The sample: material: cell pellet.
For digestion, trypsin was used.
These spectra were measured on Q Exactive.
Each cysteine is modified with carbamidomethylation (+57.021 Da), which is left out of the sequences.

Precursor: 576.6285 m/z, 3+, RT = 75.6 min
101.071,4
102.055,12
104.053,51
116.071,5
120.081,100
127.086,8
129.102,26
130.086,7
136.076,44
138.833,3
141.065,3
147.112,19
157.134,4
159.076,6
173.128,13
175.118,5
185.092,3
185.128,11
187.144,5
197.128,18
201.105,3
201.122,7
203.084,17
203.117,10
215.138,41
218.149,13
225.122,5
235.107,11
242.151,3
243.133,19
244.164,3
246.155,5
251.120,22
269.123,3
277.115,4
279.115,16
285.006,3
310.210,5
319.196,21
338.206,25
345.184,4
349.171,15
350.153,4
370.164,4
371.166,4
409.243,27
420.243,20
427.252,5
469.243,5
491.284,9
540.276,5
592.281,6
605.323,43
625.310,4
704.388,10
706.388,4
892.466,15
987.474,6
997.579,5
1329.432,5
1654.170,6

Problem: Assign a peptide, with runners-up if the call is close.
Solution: ELIAMFMSTVNATTAK - high, 99%

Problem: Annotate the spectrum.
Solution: a1 102.06; Imm-M 104.05; Imm-F 120.08; y1-H2O 129.10; y1-NH3 130.09; y1 147.11; internal IA-CO 157.13; internal IA 185.13; y2-NH3 201.12; internal AM 203.08; a2 215.14; y2 218.15; b2-H2O 225.12; b2 243.13; internal MF-CO 251.12; internal MF 279.12; y3 319.20; b3-H2O 338.21; internal AMF 350.15; b4-H2O 409.24; y4 420.24; b4 427.25; y5 491.28; b5-H2O 540.28; y6 605.32; y7 704.39; y9 892.47

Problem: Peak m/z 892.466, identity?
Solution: m/z 892.466 is labelled y9, which refers to the last 9 residues (STVNATTAK), charge 1+.